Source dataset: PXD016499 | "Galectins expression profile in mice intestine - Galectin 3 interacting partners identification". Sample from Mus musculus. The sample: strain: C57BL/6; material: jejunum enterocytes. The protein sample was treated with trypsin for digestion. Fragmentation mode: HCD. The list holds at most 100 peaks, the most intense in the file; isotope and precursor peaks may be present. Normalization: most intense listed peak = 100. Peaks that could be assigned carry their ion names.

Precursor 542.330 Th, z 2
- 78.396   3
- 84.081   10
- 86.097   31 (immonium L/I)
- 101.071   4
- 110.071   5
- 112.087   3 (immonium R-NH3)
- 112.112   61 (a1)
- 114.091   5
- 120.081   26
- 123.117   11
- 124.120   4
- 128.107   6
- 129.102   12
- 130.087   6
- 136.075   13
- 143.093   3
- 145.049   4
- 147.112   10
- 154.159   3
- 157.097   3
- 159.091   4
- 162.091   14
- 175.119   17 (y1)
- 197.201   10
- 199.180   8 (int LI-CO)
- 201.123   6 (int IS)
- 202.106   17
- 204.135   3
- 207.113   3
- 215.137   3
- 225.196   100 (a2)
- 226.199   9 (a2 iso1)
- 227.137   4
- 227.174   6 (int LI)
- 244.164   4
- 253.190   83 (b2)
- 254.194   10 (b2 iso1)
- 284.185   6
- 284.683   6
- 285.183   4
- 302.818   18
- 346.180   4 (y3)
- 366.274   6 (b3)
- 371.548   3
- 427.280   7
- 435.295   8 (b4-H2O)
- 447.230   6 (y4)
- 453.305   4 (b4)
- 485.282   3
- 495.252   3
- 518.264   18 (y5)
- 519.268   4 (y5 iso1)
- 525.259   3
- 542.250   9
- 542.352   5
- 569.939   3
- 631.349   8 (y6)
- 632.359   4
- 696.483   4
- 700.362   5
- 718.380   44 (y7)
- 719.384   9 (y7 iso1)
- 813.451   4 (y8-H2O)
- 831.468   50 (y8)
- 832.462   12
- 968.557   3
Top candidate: [Delta:H(2)C(2)]-ILISLATGNR (80%)